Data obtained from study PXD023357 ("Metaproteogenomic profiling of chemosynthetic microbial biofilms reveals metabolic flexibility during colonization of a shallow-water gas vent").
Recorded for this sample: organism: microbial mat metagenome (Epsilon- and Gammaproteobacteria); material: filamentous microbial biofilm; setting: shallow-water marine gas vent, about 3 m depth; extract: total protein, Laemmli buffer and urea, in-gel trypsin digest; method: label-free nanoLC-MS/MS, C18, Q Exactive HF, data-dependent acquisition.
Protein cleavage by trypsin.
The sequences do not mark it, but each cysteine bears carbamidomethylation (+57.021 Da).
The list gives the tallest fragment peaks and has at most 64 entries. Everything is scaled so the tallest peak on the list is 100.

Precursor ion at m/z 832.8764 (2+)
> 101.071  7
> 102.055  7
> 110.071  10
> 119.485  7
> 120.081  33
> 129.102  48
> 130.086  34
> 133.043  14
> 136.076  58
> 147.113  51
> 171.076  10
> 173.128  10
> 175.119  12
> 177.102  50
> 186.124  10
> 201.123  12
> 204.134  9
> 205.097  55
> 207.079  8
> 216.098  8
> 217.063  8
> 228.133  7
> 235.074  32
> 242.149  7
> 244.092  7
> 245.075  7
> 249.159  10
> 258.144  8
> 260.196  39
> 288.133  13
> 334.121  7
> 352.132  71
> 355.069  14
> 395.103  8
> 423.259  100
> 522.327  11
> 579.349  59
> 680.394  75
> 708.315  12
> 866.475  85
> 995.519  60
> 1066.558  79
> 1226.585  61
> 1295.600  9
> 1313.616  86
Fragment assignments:
102.055,imm. E
120.081,imm. F
129.102,y1-H2O+
130.086,y1-NH3+
133.043,imm. C(cam)
136.076,imm. Y
147.113,y1+
177.102,a2+
205.097,b2+
207.079,M[Oxidation]S-CO internal
217.063,M[Oxidation]S-H2O internal
235.074,M[Oxidation]S internal
258.144,TGV internal
260.196,y2+
288.133,b3-CH4SO+
334.121,b3-H2O+
352.132,b3+
395.103,M[Oxidation]SC internal
423.259,y3+
522.327,y4+
579.349,y5+
680.394,y6+
866.475,y7+
995.519,y8+
1066.558,y9+
1226.585,y10+
1295.600,y11-H2O+
1313.616,y11+
Proposed sequence: GFM[Oxidation]SCAEWTGVYIK
Confidence: very strong
Lower-ranked matches: none
Modified residues: oxidation on M3 | Mass error: +0.5 ppm | Neutral mass: 1663.738 Da